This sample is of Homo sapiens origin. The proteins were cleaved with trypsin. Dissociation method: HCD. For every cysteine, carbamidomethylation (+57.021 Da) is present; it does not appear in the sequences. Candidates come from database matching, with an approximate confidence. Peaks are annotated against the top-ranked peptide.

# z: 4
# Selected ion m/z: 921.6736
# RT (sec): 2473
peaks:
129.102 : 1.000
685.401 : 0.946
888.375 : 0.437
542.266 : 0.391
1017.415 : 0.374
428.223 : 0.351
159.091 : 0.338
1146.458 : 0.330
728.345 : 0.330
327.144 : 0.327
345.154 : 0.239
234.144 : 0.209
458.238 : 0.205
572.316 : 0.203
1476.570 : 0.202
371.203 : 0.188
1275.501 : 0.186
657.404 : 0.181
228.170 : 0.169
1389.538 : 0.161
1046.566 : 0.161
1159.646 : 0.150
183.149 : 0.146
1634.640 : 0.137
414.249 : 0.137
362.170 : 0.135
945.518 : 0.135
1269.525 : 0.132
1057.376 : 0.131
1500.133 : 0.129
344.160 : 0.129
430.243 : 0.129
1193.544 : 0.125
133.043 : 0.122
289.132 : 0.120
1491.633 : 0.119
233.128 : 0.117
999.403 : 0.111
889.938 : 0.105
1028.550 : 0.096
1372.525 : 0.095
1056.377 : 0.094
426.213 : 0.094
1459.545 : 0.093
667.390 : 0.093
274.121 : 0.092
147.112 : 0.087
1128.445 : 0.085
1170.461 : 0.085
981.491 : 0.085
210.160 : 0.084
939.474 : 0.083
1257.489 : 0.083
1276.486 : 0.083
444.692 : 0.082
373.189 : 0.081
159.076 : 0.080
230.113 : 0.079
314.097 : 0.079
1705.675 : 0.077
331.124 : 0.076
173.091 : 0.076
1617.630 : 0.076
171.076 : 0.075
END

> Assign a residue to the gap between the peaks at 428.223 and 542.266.
The spacing comes out at 114.043. That corresponds to asparagine (N), residue mass 114.043.

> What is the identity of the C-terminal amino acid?
Lysine (K).

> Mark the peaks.
129.102 y1-H2O+, 685.401 b6+, 888.375 y7+, 542.266 y5+, 1017.415 y8+, 428.223 y4+, 159.091 imm W, 1146.458 y9+, 728.345 y6+, 327.144 int. WSA-H2O, 345.154 int. WSA, 234.144 y2+, 458.238 int. WSAL, 572.316 b5+, 1476.570 y12+, 371.203 y3+, 1275.501 y10+, 657.404 a6+, 228.170 b2+, 1389.538 y11+, 1046.566 b9+, 1159.646 b10+, 1634.640 y14+, 414.249 b3+, 362.170 int. PYT, 945.518 b8+, 1500.133 y26++, 344.160 int. PYT-H2O, 133.043 imm C(cam), 289.132 int. CK, 1491.633 y26-NH3++, 999.403 y8-H2O+, 889.938 b15++, 1028.550 b9-H2O+, 1372.525 y11-NH3+, 1459.545 y12-NH3+, 667.390 b6-H2O+, 274.121 int. IC, 147.112 y1+, 1128.445 y9-H2O+, 981.491 b17-NH3++, 210.160 b2-H2O+, 939.474 b16++, 1257.489 y10-H2O+, 444.692 y7++, 159.076 int. SA, 230.113 int. TAG, 1705.675 y15+, 331.124 int. SNE, 173.091 int. TA, 1617.630 y14-NH3+

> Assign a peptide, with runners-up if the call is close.
KVWSALPYTICKDESVTAGTSNEEECWNGHSK
Estimated probability: 0.99
Next best: n/a

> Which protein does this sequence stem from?
Glypican-6 (GPC6, Q9Y625), residues 397 to 428.

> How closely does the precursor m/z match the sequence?
The error is -0.4 ppm, given a calculated m/z of 921.6740.